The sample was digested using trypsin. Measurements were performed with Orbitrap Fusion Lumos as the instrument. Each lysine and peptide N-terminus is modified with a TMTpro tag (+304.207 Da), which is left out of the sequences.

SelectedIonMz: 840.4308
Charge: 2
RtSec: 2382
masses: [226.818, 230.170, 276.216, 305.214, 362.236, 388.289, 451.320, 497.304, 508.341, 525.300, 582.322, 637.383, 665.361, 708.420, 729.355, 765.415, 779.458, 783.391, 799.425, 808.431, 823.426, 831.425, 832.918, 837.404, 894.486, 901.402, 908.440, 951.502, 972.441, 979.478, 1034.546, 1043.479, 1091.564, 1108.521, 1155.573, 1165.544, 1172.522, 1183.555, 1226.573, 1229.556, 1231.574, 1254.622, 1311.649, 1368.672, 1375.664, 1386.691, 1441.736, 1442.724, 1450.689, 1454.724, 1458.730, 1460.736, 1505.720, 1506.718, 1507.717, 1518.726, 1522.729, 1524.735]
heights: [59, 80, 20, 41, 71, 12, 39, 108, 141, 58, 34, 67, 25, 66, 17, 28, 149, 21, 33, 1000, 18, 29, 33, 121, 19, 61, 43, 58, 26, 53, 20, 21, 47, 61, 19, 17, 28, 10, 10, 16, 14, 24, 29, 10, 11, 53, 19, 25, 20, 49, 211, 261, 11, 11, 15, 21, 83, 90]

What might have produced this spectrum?
GYGM[+15.9949]GDAAEGK (0.99)

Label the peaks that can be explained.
{"y1": 451.320, "y2": 508.341, "y3": 637.383, "y4": 708.420, "y5": 779.458, "y6": 894.486, "y7": 951.502, "y9": 1155.573, "b1": 362.236, "b2": 525.300, "b3": 582.322, "b4": 729.355, "b6": 901.402, "b7": 972.441, "b8": 1043.479, "b9": 1172.522, "y8-CH4SO": 1034.546, "y9-CH4SO": 1091.564, "y10-CH4SO": 1254.622, "b4-CH4SO": 665.361, "b6-CH4SO": 837.404, "b7-CH4SO": 908.440, "b8-CH4SO": 979.478, "b9-CH4SO": 1108.521, "b10-CH4SO": 1165.544, "a2": 497.304, "p-CH4SO^2": 808.431, "p-H2O^2": 831.425, "cleaved tag": 305.214}

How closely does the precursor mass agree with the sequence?
Computed m/z 840.4314, giving -0.7 ppm error.